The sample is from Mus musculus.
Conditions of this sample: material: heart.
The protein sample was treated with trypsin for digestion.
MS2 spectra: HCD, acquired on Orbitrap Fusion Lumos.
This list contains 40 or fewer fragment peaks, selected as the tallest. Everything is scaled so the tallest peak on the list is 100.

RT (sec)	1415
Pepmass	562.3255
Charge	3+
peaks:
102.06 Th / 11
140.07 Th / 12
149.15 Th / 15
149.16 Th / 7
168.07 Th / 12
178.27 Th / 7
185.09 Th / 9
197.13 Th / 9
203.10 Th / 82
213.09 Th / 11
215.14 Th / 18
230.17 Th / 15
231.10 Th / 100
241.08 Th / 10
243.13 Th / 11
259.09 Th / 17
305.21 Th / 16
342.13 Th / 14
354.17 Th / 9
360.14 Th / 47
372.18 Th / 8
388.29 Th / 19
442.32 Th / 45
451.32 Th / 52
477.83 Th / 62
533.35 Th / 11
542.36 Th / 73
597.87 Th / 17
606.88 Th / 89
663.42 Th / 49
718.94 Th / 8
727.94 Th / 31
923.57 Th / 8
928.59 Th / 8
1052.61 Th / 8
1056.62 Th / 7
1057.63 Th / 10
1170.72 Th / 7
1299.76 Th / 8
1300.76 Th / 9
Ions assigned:
451.32 y1
442.32 y2++
477.83 y3++
542.36 y4++
606.88 y5++
663.42 y6++
727.94 y7++
231.10 b2
360.14 b3
533.35 y4-H2O++
597.87 y5-H2O++
718.94 y7-H2O++
213.09 b2-H2O
342.13 b3-H2O
203.10 a2
215.14 EL-CO internal
241.08 EE-H2O internal
243.13 EL internal
259.09 EE internal
354.17 EEL-H2O internal
372.18 EEL internal
102.06 E immonium
305.21 whole tag
Leading candidate: TEELEEAK[TMTpro]K[TMTpro], very strong
Modifications: a TMTpro tag on K8 and a TMTpro tag on K9 | Elemental formula: C61[13C]14H127N13[15N]4O25 | Bond coverage: 7 of 8 | Order not shown by the fragments: T1-E2